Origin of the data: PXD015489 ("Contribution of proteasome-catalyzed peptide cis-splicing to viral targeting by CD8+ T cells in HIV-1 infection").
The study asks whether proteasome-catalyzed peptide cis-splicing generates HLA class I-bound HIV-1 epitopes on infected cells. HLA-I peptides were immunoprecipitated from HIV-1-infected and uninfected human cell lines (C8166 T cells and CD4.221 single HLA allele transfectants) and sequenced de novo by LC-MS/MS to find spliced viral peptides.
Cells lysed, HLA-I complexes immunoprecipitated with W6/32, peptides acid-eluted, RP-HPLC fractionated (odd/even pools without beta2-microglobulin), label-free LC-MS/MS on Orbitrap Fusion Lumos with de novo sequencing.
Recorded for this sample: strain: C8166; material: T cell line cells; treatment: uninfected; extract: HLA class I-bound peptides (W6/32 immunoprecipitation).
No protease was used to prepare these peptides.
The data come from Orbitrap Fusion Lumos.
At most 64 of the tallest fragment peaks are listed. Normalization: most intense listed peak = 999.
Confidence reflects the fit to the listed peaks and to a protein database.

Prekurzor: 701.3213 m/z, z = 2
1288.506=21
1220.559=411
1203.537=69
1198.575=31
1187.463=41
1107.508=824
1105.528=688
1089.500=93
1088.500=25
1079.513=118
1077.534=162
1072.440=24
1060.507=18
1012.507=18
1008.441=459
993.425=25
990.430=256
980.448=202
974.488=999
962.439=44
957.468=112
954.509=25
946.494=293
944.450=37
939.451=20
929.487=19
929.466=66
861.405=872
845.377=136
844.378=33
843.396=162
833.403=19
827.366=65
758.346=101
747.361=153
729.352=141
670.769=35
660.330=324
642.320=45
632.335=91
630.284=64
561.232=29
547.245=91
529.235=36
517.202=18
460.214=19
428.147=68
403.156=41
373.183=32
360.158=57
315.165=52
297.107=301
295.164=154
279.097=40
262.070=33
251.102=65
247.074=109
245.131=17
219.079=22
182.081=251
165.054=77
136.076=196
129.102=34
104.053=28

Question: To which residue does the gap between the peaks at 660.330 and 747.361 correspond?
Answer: Observed 87.031, residue mass 87.032, matched to serine (S).

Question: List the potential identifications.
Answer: RTDSSISNLMDY
Estimated confidence: near certain

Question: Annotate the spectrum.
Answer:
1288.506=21 n/a
1220.559=411 b11
1203.537=69 b11-17
1198.575=31 n/a
1187.463=41 n/a
1107.508=824 n/a
1105.528=688 b10
1089.500=93 n/a
1088.500=25 b10-17
1079.513=118 n/a
1077.534=162 a10
1072.440=24 n/a
1060.507=18 n/a
1012.507=18 n/a
1008.441=459 n/a
993.425=25 n/a
990.430=256 n/a
980.448=202 n/a
974.488=999 b9
962.439=44 n/a
957.468=112 b9-17
954.509=25 n/a
946.494=293 a9
944.450=37 n/a
939.451=20 n/a
929.487=19 n/a
929.466=66 n/a
861.405=872 b8
845.377=136 n/a
844.378=33 b8-17
843.396=162 b8-18
833.403=19 n/a
827.366=65 n/a
758.346=101 n/a
747.361=153 b7
729.352=141 b7-18
670.769=35 n/a
660.330=324 b6
642.320=45 b6-18
632.335=91 a6
630.284=64 n/a
561.232=29 n/a
547.245=91 b5
529.235=36 b5-18
517.202=18 n/a
460.214=19 b4
428.147=68 y3
403.156=41 n/a
373.183=32 b3
360.158=57 LMD internal
315.165=52 ISN internal
297.107=301 y2
295.164=154 n/a
279.097=40 y2-18
262.070=33 n/a
251.102=65 n/a
247.074=109 MD internal
245.131=17 LM internal
219.079=22 MD-28 internal
182.081=251 y1
165.054=77 n/a
136.076=196 imm. Y
129.102=34 n/a
104.053=28 imm. M

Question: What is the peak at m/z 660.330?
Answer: m/z 660.330 = b6; the first 6 residues (RTDSSI), charge 1+.

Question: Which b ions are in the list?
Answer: b3, b4, b5, b6, b7, b8, b9, b10 and b11.

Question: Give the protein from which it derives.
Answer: E3 ubiquitin-protein ligase MARCHF7 (MARCHF7, Q9H992), residues 149 to 160.